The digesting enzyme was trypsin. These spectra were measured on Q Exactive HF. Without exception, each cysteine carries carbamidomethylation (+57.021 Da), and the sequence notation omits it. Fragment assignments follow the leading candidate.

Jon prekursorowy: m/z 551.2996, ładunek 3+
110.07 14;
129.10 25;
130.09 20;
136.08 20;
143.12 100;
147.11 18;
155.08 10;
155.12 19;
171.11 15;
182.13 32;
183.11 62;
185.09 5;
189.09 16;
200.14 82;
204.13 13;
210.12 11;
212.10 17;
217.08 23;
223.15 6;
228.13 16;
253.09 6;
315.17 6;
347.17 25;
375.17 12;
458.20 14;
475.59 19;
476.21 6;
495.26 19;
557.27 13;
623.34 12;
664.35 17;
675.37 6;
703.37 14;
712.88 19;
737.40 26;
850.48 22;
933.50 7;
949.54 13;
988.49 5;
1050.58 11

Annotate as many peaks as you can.
y_1 +K: 147.11
y_2 +G: 204.13
y_4 +YQ: 495.26
y_5 +K: 623.34
y_6 +N: 737.40
y_7 +I: 850.48
y_8 +V: 949.54
y_9 +T: 1050.58
y_12++ +GGY: 664.35
y_13++ +P: 712.88
y_13+++: 475.59
b_2 +QV: 228.13
y_1-H2O: 129.10
y_1-NH3: 130.09
y_3-NH3: 315.17
b_2-H2O: 210.12
a_2: 200.14
internal-PG: 155.08
internal-PGG: 212.10
internal-PGGY: 375.17
internal-PGGYT: 476.21
imm(Y): 136.08

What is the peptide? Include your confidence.
QVPGGYTVINKYQGK, probability 99%